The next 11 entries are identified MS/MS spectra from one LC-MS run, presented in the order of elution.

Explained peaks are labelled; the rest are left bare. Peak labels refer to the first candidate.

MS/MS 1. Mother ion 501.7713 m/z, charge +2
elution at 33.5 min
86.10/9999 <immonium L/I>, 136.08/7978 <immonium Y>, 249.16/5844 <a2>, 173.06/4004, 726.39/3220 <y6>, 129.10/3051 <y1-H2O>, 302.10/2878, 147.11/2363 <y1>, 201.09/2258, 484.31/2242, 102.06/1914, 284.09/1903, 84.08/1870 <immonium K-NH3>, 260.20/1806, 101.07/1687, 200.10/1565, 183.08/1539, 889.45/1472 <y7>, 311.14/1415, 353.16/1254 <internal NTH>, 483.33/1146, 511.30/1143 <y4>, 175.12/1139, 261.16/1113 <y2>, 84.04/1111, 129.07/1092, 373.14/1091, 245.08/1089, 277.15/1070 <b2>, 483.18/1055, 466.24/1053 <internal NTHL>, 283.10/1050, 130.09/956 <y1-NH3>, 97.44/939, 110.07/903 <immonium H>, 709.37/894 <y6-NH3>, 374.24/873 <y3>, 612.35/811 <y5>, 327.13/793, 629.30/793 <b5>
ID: LYNTHLNK [99%]
Modified residues: none | Molecular formula: C45H71N13O13 | Precursor error: -1.4 ppm | Intensity explained: 58% | Bonds covered: 7 of 7

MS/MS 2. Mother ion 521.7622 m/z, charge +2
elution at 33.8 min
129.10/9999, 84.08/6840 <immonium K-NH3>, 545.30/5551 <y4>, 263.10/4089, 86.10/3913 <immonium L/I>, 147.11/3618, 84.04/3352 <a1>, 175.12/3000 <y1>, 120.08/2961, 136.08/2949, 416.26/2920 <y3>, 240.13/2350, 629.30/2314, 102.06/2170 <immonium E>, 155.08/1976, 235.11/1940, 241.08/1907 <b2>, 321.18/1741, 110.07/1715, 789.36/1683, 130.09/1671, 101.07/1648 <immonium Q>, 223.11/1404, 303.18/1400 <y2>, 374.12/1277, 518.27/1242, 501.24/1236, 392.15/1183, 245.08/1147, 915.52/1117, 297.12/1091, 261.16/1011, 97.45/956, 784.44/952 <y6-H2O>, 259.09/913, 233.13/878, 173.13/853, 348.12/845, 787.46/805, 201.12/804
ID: [Gln->pyro-Glu]-QEEKELQR [99%]
Modified residues: cyclisation to pyroglutamate on the N-terminus | Molecular formula: C43H71N13O17 | Precursor error: +0.7 ppm | Intensity explained: 38% | Bonds covered: 5 of 7

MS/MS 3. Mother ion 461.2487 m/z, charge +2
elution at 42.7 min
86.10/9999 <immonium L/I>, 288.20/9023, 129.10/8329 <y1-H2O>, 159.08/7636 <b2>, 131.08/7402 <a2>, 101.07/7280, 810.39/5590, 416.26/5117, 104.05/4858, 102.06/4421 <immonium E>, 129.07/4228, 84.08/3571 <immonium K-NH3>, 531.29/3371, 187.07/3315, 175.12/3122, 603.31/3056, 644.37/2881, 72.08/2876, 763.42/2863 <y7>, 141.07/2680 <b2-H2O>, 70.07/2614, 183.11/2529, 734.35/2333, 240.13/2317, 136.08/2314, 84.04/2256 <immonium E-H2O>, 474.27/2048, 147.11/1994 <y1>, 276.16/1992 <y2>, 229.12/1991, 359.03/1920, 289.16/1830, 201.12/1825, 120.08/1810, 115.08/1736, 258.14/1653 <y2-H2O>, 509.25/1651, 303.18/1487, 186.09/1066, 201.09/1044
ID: SASSSLLEK [90%]
Modified residues: none | Molecular formula: C38H68N10O16 | Precursor error: +1.5 ppm | Intensity explained: 39% | Bonds covered: 3 of 8

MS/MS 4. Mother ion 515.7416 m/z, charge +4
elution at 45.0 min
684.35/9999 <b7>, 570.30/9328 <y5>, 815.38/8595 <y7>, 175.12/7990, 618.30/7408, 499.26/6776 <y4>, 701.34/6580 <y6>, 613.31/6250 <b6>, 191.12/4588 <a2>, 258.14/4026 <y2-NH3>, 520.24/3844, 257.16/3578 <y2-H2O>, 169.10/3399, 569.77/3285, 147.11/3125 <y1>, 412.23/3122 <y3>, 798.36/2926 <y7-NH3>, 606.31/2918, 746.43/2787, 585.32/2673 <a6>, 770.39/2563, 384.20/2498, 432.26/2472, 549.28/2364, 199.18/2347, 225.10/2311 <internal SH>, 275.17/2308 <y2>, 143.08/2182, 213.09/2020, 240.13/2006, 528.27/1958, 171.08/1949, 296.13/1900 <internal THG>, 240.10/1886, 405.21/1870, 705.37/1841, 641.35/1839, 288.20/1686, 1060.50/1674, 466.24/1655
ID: AFTHGVAM[Oxidation]SGGGGVNMASHQK [90%]
Modified residues: oxidation on M8 | Molecular formula: C85H134N28O28S2 | Precursor error: +0.4 ppm | Intensity explained: 54% | Bonds covered: 9 of 20

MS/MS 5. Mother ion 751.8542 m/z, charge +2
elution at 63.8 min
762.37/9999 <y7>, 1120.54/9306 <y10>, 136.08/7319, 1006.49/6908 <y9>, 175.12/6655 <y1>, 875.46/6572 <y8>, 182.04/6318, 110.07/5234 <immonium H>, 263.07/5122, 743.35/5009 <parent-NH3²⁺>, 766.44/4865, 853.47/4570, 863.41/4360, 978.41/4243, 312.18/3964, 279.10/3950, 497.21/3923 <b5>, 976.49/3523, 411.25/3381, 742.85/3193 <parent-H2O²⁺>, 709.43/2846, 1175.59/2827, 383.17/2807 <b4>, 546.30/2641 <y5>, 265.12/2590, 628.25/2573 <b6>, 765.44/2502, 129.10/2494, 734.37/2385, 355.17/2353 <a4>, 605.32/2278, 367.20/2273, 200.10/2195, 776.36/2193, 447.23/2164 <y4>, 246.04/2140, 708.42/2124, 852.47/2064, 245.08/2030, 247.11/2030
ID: TGSHNMLSEVANSR [99%]
Modified residues: none | Molecular formula: C59H99N21O23S | Precursor error: -0.3 ppm | Intensity explained: 44% | Bonds covered: 7 of 13

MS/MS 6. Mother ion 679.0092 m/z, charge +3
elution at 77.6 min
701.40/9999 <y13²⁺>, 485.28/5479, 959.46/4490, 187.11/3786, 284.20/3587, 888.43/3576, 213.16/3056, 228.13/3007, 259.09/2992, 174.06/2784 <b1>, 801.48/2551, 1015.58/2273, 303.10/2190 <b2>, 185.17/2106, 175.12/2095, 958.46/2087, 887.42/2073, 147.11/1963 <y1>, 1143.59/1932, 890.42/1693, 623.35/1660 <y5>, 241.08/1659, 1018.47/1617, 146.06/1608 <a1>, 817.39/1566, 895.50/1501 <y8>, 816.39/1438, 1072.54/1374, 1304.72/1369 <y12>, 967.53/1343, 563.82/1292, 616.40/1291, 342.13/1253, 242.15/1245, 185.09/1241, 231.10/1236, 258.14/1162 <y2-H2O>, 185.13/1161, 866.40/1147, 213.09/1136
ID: [Acetyl]-MEETTPPLQAGSKPHLEK [90%]
Modified residues: acetylation on the N-terminus | Molecular formula: C88H143N23O30S | Precursor error: -1.7 ppm | Intensity explained: 27% | Bonds covered: 7 of 17

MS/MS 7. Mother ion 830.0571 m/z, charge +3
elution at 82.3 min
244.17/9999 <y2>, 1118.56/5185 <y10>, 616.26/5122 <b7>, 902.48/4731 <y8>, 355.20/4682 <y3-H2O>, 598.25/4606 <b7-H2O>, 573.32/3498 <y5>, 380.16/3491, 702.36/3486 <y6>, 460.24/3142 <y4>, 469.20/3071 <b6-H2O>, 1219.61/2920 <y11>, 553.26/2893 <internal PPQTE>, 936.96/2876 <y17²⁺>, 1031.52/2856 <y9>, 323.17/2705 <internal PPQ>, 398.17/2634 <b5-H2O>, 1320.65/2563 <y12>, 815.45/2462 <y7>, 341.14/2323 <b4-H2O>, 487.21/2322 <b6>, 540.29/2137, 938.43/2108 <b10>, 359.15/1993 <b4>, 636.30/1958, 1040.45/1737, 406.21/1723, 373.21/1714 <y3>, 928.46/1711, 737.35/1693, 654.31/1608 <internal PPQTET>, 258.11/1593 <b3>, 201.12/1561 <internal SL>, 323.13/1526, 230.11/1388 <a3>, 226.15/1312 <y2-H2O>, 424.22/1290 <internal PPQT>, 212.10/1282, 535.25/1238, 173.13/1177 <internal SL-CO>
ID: EGATGAEPPQTETTSESLELSEPK [99%]
Modified residues: none | Molecular formula: C103H166N26O45 | Precursor error: -0.2 ppm | Intensity explained: 83% | Bonds covered: 16 of 23

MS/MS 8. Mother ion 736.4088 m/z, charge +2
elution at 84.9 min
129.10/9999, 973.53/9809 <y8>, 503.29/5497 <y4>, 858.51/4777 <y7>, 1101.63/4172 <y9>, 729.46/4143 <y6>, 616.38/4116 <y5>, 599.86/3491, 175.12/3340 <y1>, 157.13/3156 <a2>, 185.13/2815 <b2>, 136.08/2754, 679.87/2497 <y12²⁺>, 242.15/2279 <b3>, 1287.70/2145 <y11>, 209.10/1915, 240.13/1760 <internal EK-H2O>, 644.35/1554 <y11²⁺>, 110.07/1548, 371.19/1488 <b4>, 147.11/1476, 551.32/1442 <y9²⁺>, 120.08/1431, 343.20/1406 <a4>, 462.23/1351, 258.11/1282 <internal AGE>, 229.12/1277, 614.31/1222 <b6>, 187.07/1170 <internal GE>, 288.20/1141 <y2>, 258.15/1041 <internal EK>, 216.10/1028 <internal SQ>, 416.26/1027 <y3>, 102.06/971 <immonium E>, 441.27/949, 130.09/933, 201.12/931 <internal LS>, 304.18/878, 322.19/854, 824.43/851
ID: LAGEKDELLSQIR [99%]
Modified residues: none | Molecular formula: C63H110N18O22 | Precursor error: -0.8 ppm | Intensity explained: 69% | Bonds covered: 12 of 12

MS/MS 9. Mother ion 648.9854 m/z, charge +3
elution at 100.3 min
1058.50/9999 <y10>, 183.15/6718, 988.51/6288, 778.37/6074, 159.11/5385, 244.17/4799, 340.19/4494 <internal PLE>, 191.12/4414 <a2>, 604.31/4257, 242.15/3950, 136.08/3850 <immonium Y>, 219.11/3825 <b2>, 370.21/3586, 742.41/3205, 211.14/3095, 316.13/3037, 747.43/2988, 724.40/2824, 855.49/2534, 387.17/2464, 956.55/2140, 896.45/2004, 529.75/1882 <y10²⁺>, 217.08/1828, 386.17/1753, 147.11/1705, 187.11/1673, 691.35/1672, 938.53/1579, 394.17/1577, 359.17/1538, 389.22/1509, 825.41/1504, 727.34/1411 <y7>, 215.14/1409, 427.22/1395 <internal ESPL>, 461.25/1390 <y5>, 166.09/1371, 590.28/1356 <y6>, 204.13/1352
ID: FAESPLEIPAYHEGASAR [90%]
Modified residues: none | Molecular formula: C87H129N23O28 | Precursor error: -1.7 ppm | Intensity explained: 28% | Bonds covered: 5 of 17

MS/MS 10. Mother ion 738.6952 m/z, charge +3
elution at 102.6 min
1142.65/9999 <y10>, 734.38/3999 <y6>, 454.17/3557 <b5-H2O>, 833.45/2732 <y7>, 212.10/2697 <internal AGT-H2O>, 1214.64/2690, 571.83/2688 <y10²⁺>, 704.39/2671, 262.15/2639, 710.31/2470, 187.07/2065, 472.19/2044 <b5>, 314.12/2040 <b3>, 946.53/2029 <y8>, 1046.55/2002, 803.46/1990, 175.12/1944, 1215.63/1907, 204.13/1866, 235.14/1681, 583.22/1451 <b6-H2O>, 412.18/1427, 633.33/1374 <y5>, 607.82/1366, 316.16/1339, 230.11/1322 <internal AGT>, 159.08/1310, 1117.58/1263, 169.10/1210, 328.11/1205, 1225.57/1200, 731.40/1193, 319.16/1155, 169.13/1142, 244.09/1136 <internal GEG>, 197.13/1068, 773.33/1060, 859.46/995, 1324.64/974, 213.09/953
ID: [Gln->pyro-Glu]-QMAGTEGEGEVPVLVTSENRK [90%]
Modified residues: cyclisation to pyroglutamate on the N-terminus | Molecular formula: C92H152N26O35S | Precursor error: +0.2 ppm | Intensity explained: 46% | Bonds covered: 7 of 20

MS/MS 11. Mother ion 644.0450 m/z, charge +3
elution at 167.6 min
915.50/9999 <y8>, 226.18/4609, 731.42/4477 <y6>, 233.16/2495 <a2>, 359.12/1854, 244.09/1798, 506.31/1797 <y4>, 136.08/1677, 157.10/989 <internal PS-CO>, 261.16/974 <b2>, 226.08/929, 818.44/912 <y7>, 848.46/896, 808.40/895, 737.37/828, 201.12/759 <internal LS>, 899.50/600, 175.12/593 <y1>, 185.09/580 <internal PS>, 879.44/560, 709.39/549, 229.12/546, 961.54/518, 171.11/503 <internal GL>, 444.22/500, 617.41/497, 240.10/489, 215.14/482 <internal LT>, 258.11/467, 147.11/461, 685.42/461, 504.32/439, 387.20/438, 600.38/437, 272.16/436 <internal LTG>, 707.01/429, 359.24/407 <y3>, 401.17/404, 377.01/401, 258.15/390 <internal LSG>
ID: FLLTGLLSGLPSPQFAIR [90%]
Modified residues: none | Molecular formula: C92H148N22O23 | Precursor error: +2.3 ppm | Intensity explained: 54% | Bonds covered: 7 of 17

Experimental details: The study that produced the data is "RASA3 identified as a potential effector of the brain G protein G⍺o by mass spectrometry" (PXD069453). Sample source (organism): Mus musculus. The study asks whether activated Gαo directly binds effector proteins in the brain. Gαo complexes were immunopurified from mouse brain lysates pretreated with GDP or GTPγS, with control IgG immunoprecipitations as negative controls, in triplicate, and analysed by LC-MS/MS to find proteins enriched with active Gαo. Sample conditions: material: whole brain lysate immunoprecipitate; treatment: control IgG IP; extract: gel plug in-gel tryptic digest. Peptides were produced with trypsin as the protease. Acquisition: HCD on Q Exactive Plus.